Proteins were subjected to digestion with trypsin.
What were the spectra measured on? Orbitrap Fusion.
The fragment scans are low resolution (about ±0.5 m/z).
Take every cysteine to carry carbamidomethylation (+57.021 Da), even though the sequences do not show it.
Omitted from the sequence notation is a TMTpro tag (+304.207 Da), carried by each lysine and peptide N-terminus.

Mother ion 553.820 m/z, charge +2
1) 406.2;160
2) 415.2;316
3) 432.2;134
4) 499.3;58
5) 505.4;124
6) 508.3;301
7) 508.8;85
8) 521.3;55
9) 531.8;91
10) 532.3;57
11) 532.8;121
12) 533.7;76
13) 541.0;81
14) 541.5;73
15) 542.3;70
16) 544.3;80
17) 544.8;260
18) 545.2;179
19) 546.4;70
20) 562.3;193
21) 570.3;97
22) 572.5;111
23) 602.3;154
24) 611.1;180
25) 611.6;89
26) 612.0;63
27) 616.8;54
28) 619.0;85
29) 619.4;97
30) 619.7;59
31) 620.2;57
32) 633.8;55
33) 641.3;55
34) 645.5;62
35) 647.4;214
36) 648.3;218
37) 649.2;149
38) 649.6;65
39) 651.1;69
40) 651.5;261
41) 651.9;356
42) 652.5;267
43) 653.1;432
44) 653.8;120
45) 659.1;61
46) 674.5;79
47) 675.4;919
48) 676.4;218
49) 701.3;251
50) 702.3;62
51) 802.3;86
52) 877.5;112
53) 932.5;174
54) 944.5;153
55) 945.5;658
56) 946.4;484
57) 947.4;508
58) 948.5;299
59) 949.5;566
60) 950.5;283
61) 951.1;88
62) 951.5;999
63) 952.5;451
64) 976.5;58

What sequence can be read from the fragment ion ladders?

For precursor m/z 553.820 and charge 2+: neutral mass 1105.625 Da.

y ladder (C-terminus first), start = water + proton (19.018):
y 432.2: +413.2 = a stretch that the mass alone does not identify
y 545.2: +113.0 = L/I
y 602.3: +57.1 = G
y 701.3: +99.0 = V
Remainder from the last y ion to MH+: 405.3 = T with the terminal +304.21

Series: b; read from: N-terminus; start: a proton (1.007):
b1 406.2: +405.2 = T with the terminal +304.21
b2 505.4: +99.2 = V
b3 562.3: +56.9 = G
b4 675.4: +113.1 = L/I
b6 932.5: +257.1 = possibly A + W, or C(+57.02) + P, or E + Q, or R + T
From the final b ion to the full peptide (MH+, water subtracted): 156.1 = R

What the steps support is TVGL(257.1 Da)R; they leave the rest open. Leu and Ile weigh the same, so both are written L.

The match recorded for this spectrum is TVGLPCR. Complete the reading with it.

257.1: PC[+57.0215], 257.083 by calculation
The whole peptide comes to 1105.624 Da, against 1105.625 measured.

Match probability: 98%
Assigned peaks:
| m/z | ion |
|---|---|
| 406.2 | b1 |
| 415.2 | y3-NH3 |
| 432.2 | y3 |
| 505.4 | b2 |
| 544.3 | b3-H2O |
| 544.8 | precursor-H2O++ |
| 545.2 | y4 |
| 546.4 | y4 isotope |
| 562.3 | b3 |
| 602.3 | y5 |
| 647.4 | a4 |
| 675.4 | b4 |
| 676.4 | b4 isotope |
| 701.3 | y6 |
| 702.3 | y6 isotope |
| 932.5 | b6 |